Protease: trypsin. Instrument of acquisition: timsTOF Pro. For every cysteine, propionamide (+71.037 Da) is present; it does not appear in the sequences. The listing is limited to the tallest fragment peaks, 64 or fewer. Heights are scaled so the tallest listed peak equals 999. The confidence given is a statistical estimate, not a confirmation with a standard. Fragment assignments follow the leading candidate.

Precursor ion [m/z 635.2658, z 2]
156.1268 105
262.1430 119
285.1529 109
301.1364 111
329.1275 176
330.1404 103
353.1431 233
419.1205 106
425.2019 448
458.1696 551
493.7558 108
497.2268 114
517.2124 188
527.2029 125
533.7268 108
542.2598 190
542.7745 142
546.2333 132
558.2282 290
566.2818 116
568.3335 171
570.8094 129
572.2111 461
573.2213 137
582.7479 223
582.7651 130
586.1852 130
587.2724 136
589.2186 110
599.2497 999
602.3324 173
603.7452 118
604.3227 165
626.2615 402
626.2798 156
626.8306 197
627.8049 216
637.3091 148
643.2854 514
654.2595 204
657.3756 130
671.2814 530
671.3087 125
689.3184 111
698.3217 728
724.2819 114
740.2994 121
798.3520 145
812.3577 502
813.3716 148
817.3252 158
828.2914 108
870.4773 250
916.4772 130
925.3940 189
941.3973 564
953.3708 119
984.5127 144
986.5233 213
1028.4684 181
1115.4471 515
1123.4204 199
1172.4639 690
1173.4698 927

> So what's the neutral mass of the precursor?
Result 1268.517 Da; calc: (m/z − 1.00728) × 2.

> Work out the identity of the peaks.
262.1430 is y2 +DK, 425.2019 is y3 +Y, 599.2497 is y4 +C, 698.3217 is y5 +V, 812.3577 is y6 +N, 941.3973 is y7 +E, 1115.4471 is y8 +C, 558.2282 is y8 2+, 1172.4639 is y9 +G, 329.1275 is b3 +PGC, 458.1696 is b4 +E, 572.2111 is b5 +N, 671.2814 is b6 +V, 1123.4204 is b9 +CYD, 654.2595 is b6-NH3, 828.2914 is b7-NH3, 301.1364 is a3, 643.2854 is a6, 626.2615 is precursor-H2O 2+, 1173.4698 is y9 iso1

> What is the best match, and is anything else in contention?
PGCENVCYDK
P(correct): 99%
Next best: none close